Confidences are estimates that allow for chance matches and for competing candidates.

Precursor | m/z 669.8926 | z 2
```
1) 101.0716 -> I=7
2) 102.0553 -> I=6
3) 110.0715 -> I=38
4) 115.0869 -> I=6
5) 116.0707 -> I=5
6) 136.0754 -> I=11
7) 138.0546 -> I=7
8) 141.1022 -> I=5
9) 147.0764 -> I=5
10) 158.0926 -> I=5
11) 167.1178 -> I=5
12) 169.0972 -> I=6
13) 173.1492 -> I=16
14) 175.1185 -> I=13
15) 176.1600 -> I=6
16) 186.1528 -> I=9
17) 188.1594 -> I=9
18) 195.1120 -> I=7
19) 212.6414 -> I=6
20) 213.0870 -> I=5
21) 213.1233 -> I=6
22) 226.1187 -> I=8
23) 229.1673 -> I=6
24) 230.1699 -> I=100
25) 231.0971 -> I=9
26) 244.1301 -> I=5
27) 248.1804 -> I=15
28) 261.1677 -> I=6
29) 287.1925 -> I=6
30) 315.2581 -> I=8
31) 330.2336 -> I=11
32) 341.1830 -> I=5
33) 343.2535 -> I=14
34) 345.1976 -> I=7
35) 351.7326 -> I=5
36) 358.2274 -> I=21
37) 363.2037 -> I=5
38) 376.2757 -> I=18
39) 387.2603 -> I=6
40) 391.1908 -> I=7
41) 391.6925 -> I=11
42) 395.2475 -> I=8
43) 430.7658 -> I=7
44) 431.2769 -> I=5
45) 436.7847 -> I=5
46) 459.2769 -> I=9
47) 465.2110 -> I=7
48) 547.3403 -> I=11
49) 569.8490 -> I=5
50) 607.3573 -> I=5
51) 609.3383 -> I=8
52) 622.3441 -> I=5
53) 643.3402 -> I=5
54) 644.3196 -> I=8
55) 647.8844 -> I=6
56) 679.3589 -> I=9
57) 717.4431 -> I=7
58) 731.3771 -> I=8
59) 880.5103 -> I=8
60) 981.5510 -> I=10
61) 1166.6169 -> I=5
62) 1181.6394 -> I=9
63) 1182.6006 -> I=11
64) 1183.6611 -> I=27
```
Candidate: (tmt)-QTYGLGGGK(tmt)
ID confidence: 0.99
Competing matches: nothing close
Mods: a TMT 6/10/11-plex tag on the N-terminus and a TMT 6/10/11-plex tag on K9
Molecular formula: C54[13C]8H101N13[15N]2O17
Precursor error: -0.2 ppm
Intensity explained: 36%
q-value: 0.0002
Protein match: Jacalin-type lectin domain-containing protein (A0A3Q2I8J7)
Organism: Equus caballus
Neutral mass: 1337.771 Da
Fragment ions:
230.1699	whole tag
358.2274	b1+
376.2757	y1+
547.3403	y4+
136.0754	Imm-Y
330.2336	a1+
981.5510	y8+
459.2769	b2+
679.3589	b4+
880.5103	y7+
101.0716	Imm-Q
717.4431	y6+
622.3441	b3+
431.2769	a2+

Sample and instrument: The sample material stems from Equus caballus. The sample: material: saliva; mixed conditions: acute abdominal disease and healthy horses with pooled internal standard. Digestion: trypsin. MS used: Q Exactive Plus.